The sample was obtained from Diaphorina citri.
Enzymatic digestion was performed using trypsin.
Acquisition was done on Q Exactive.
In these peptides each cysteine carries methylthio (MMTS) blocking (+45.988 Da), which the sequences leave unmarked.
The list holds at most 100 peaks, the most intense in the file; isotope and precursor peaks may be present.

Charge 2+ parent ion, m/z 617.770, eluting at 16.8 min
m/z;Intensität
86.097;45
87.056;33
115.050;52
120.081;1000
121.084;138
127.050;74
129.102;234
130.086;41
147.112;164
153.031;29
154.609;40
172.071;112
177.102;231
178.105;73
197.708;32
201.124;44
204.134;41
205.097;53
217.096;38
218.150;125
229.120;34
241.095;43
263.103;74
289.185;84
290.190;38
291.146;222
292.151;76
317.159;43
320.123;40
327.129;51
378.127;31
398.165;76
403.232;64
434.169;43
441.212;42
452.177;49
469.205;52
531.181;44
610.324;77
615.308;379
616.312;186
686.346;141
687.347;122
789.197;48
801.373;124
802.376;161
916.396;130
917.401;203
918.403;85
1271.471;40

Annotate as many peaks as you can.
- 147.112: y1
- 218.150: y2
- 289.185: y3
- 403.232: y4
- 615.308: y6
- 686.346: y7
- 801.373: y8
- 916.396: y9
- 115.050: b2
- 172.071: b3
- 434.169: b5
- 129.102: y1-H2O
- 130.086: y1-NH3
- 201.124: y2-NH3
- 531.181: b6-H2O
- 87.056: a2
- 177.102: internal GF-CO
- 205.097: internal GF
- 263.103: internal FD
- 320.123: internal GFD
- 327.129: internal PDN
- 378.127: internal FDD
- 398.165: internal APDN
- 469.205: internal PDNAA
- 120.081: imm F
- 121.084: imm F isotope
- 178.105: internal GF-CO isotope
- 290.190: y3 isotope
- 616.312: y6 isotope
- 687.347: y7 isotope

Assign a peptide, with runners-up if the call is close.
{"GGGFDDAPDNAAK": "high, 99%"}

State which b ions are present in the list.
b2, b3 and b5.